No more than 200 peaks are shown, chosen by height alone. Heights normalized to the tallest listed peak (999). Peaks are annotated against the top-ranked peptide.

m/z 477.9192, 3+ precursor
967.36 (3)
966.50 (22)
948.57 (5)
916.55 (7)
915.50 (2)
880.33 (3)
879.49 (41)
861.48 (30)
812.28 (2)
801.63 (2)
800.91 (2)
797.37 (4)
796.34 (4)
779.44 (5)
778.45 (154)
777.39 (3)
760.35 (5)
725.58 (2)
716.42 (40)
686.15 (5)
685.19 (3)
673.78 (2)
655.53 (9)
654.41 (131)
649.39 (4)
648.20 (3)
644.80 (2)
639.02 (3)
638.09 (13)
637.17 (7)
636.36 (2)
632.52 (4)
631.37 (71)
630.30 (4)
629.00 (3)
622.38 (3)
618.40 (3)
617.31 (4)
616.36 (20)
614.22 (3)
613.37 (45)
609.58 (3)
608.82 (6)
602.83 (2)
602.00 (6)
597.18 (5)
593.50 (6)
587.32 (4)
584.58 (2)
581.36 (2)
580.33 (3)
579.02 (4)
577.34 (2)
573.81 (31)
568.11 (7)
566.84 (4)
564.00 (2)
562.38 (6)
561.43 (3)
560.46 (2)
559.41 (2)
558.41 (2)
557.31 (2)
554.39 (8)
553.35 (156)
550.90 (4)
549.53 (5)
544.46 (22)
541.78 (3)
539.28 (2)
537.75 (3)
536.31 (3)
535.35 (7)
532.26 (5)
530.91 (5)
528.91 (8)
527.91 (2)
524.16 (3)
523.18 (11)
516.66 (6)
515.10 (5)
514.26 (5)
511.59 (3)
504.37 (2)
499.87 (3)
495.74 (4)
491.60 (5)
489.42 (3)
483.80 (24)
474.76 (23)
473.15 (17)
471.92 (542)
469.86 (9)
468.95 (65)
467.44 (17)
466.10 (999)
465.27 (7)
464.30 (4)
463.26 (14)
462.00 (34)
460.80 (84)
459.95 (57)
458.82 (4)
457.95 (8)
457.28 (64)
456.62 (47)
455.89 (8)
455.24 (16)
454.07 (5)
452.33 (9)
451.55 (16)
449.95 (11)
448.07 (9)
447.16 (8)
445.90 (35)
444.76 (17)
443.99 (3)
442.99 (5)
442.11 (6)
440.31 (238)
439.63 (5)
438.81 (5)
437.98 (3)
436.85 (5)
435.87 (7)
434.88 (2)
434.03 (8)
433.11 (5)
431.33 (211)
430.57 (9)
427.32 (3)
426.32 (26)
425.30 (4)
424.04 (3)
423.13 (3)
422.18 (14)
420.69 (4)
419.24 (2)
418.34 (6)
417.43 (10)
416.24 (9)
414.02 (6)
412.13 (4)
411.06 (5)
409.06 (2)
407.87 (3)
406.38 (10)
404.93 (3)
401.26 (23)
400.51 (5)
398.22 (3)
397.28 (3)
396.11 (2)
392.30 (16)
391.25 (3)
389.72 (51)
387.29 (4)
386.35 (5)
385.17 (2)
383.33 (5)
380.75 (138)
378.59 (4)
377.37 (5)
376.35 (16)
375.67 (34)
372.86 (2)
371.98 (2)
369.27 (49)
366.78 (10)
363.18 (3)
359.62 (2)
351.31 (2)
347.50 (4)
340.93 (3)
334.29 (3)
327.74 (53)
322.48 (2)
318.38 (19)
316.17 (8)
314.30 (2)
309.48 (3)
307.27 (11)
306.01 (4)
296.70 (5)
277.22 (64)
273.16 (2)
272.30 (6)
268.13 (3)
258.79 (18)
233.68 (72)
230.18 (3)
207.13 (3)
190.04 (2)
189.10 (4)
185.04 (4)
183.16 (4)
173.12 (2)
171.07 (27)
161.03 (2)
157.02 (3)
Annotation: 369.27 is y3, 466.10 is y4, 233.68 is y4++, 553.35 is y5, 277.22 is y5++, 654.41 is y6, 327.74 is y6++, 401.26 is y7++, 544.46 is b3, 631.37 is b4, 778.45 is b5, 389.72 is b5++, 879.49 is b6, 440.31 is b6++, 966.50 is b7, 483.80 is b7++, 613.37 is b4-H2O, 380.75 is b5-H2O++, 861.48 is b6-H2O, 431.33 is b6-H2O++, 474.76 is b7-H2O++, 471.92 is precursor-H2O+++, 554.39 is y5 isotope, 614.22 is b4-H2O isotope, 632.52 is b4 isotope, 655.53 is y6 isotope, 779.44 is b5 isotope, 880.33 is b6 isotope, 967.36 is b7 isotope
Top candidate: [+229.1629]-ADQSFTSPPPR, probability 0.99
Modified residues: a TMT 6/10/11-plex tag on the N-terminus | Molecular formula: C60[13C]4H99N16[15N]O20 | Theoretical neutral mass: 1430.7357 Da | Neutral mass: 1430.736 Da | Residues the ladder does not order: A1-Q3, P9-R11

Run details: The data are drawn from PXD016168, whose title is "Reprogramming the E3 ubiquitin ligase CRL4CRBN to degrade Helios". Sample from Homo sapiens. The sample: run type: fraction series; strain: Jurkat; material: cells; health: T-cell acute lymphoblastic leukemia cell line; time: 4 hours; tmt channels: vehicle (DMSO) x3, ALV1 1 µM, ALV2 1 µM; fraction: 17. Enzyme: trypsin. Fragment spectra were generated by CID and measured on Orbitrap Fusion Lumos. The fragment scans are low resolution (about ±0.5 m/z).